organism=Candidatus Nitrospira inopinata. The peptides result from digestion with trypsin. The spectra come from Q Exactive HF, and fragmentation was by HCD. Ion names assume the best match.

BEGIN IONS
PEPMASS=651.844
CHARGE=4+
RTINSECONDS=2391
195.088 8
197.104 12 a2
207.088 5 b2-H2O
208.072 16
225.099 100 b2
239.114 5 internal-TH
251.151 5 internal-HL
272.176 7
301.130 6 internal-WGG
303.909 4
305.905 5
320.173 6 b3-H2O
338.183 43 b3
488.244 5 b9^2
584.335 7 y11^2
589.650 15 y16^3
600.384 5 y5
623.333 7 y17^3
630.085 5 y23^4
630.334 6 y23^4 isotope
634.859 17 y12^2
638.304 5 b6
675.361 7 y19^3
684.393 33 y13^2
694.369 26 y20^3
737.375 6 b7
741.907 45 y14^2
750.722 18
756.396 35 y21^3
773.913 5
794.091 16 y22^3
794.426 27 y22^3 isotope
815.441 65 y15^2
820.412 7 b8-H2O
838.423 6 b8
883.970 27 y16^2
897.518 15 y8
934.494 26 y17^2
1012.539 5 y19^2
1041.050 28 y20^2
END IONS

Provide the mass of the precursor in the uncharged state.
2603.347 Da, which is the difference m/z − 1.00728 multiplied by 4.

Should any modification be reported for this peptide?
No, none to report.

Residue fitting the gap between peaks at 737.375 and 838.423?
The step is 101.048; threonine (T) has residue mass 101.048 and matches it.

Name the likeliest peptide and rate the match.
SHLWGGVTHFDVTGGRPAELIAQR
Reliability: 0.99
Also possible: none